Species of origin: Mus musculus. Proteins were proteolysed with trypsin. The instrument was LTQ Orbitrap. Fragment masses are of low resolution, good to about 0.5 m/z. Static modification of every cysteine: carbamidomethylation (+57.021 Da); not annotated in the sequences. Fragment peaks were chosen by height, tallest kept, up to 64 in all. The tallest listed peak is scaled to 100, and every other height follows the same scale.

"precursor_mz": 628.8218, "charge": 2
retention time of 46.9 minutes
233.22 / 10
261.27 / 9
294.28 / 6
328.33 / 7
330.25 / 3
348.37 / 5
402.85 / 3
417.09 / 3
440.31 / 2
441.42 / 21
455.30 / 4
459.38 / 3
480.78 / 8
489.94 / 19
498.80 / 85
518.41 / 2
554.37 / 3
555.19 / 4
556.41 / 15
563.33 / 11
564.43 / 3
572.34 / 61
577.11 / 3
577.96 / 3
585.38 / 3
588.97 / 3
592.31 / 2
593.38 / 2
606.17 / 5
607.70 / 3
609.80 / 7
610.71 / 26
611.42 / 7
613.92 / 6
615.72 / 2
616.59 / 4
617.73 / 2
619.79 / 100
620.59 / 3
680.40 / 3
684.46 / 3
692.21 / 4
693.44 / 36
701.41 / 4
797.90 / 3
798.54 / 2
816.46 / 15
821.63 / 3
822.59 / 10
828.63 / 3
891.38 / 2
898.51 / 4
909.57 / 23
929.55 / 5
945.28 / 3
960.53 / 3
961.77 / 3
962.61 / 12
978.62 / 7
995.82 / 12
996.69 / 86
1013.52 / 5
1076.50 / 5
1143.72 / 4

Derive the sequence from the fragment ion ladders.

The precursor appears at m/z 628.8218 with charge 2+; its neutral mass is 1255.629 Da.

Here is the y series, read from the C-terminus and starting from water plus a proton (19.018):
y 328.33: +309.31 = a gap of unknown composition
y 441.42: +113.09 = L/I
y 556.41: +114.99 = D
y 693.44: +137.03 = H
y 822.59: +129.15 = E
y 909.57: +86.98 = S
y 996.69: +87.12 = S
y 1143.72: +147.03 = F
From: last y ion; to: whole peptide (MH+); difference: 112.92 = L/I

b series read N-terminus first; origin at a proton (1.007):
b2 261.27: +260.26 = possibly E + M, or F + L/I, or L/I + M(+15.99), or P + Y
b3 348.37: +87.10 = S
b 701.41: +353.04 = a gap of unknown composition
b 816.46: +115.05 = D
b 929.55: +113.09 = L/I
How far from the last b ion to MH+ minus water? 309.08 = a gap of unknown composition

The steps fix LFSSEHDL(309.31 Da), where a mass stands for residues that they leave open. Any L could be I.

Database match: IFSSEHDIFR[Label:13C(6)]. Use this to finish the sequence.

FR[Label:13C(6)] weighs 309.190, for the gap of 309.31.
Total: 1255.629 Da calculated, 1255.629 Da from the precursor.

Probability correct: 99%
Fragment matches:
233.22  a2
261.27  b2
328.33  y2
330.25  b3-18
348.37  b3
441.42  y3
455.30  y7^2
489.94  y8-18^2
498.80  y8^2
556.41  y4
563.33  y9-18^2
572.34  y9^2
619.79  prec-18^2
693.44  y5
701.41  b6
798.54  b7-18
816.46  b7
822.59  y6
909.57  y7
929.55  b8
978.62  y8-18
996.69  y8
1143.72  y9